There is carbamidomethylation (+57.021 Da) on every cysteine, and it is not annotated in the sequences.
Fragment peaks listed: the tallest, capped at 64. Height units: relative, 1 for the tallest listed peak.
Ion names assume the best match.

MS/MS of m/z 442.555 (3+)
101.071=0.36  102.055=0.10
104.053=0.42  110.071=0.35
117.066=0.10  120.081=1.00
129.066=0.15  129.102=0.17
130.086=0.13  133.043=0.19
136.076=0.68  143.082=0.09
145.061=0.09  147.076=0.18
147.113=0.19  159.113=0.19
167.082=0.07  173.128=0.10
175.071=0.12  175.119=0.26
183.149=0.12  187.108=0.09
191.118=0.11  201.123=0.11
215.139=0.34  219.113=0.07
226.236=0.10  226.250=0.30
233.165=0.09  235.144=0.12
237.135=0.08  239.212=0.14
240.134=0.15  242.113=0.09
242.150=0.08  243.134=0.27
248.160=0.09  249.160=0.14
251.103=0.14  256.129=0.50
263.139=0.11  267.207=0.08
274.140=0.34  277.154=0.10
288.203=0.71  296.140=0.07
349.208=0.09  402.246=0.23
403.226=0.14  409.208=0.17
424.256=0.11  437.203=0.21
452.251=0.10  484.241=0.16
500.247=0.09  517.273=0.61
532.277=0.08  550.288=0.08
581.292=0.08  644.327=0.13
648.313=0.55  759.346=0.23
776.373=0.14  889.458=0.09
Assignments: imm(Q) = 101.07, imm(M) = 104.05, imm(Y) = 136.08, a2 = 147.08, SV-CO internal = 159.11, b2 = 175.07, y1 = 175.12, SV internal = 187.11, VY-CO internal = 235.14, LQ internal = 242.15, YL-CO internal = 249.16, b3-H2O = 256.13, VY internal = 263.14, b3 = 274.14, YL internal = 277.15, y2 = 288.20, y3 = 403.23, a4 = 409.21, b4 = 437.20, y4-NH3 = 500.25, y4 = 517.27, b5-H2O = 532.28, b5 = 550.29, y5 = 648.31, y6-NH3 = 759.35, y6 = 776.37, y7 = 889.46
Call: SSVYLQMNN[Deamidated]LR
Match probability: 65%
Not ruled out: SSVYLQMN[Deamidated]NLR [35%]
The site of the modification is ambiguous.
Neutral mass: 1324.643 Da

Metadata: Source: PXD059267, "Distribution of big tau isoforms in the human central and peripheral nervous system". Sample source (organism): Homo sapiens. The protease here was trypsin. Instrument: Orbitrap Exploris 480; fragmentation: HCD.